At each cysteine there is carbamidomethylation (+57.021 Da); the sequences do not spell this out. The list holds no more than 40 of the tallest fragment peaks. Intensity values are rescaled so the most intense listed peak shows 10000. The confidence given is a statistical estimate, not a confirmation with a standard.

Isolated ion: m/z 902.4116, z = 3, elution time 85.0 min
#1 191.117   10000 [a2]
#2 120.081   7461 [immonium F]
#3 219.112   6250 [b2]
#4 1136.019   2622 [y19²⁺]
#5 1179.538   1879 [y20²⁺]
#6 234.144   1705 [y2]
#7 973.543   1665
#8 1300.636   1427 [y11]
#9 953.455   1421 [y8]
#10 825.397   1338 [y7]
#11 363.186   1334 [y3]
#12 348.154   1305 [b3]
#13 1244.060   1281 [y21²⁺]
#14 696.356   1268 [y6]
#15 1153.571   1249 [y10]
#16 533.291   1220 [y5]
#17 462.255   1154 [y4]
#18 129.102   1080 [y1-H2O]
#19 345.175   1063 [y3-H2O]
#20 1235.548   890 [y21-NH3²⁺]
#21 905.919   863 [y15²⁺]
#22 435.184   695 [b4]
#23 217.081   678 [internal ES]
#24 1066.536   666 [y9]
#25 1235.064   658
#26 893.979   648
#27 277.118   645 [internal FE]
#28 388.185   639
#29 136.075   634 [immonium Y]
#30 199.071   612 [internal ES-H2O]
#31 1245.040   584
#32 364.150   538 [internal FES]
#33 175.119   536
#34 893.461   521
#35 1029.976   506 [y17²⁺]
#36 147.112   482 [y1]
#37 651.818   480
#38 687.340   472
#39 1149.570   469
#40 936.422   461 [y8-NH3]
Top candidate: AFESPDTFHNCVFSLQEYAVESK
Reliability: 99%
Modified residues: only the fixed ones
Molecular formula: C121H173N29O40S
Error: +0.5 ppm
Share of listed intensity explained: 89%
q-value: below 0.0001
Neutral mass: 2704.213 Da

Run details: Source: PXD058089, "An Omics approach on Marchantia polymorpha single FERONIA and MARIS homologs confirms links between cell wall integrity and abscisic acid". Sample species: Marchantia polymorpha. The sample: run type: fraction series; material: thallus with rhizoids; pooled conditions: Tak-1, Tak-2, Mpfer-1, Mpmri-1; extract: strong cation exchange fractionation; fraction: SCX fraction 8. Proteolytic enzyme: trypsin. The instrument was Q Exactive Plus, and the fragmentation method was HCD.